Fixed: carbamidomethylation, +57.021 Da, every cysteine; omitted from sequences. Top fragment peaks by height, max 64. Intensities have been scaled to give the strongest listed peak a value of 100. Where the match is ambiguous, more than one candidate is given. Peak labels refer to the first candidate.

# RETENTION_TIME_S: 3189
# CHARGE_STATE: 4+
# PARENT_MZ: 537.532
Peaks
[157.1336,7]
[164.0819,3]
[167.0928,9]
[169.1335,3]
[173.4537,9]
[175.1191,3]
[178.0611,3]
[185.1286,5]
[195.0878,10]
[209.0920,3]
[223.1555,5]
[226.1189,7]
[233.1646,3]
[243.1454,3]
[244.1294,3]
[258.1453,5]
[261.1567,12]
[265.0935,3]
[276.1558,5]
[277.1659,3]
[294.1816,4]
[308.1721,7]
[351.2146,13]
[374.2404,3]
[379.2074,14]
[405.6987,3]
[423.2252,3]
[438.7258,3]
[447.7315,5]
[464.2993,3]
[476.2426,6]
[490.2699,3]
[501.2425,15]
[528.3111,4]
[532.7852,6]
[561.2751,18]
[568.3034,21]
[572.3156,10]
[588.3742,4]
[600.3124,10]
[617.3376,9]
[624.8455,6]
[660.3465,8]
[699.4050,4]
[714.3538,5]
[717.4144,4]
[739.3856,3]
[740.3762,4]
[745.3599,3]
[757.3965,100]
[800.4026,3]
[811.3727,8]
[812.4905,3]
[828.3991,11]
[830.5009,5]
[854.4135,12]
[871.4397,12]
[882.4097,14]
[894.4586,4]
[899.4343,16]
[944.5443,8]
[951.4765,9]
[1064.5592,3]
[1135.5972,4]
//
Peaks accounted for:
175.1191: y1
561.2751: y6
660.3465: y7
757.3965: y8
894.4586: y9
447.7315: y9 2+
951.4765: y10
476.2426: y10 2+
1064.5592: y11
532.7852: y11 2+
1135.5972: y12
568.3034: y12 2+
624.8455: y13 2+
501.2425: b4
600.3124: b5
714.3538: b6
828.3991: b8
899.4343: b9
739.3856: y8-H2O
740.3762: y8-NH3
438.7258: y9-H2O 2+
811.3727: b8-NH3
405.6987: b8-H2O 2+
882.4097: b9-NH3
572.3156: a5
800.4026: a8
871.4397: a9
157.1336: int. AI-CO
167.0928: int. GH-CO
185.1286: int. AI
195.0878: int. GH
308.1721: int. LGH
379.2074: int. ALGH
Best candidate: ERTNVNGGAIALGHPVGASGNR
P(correct): 0.99
Other contenders: none
Molecular formula: C88H147N33O30; Monoisotopic mass: 2146.0992 Da; Explained intensity: 70%; Order not shown by the fragments: E1-N4, G17-N21
Apparently also in the isolation window: KNIETLINK [z=2] - b2 243.1454, y2 261.1567, y3 374.2404, y5 588.3742, b6 699.4050, y6 717.4144, b7 812.4905, y7 830.5009, y8 944.5443

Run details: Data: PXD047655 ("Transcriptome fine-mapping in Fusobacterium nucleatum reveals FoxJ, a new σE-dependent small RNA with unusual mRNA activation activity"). The sample analysed here came from Fusobacterium nucleatum subsp. nucleatum ATCC 23726. The proteins had been digested by trypsin. MS/MS on Orbitrap Fusion, fragmentation by HCD.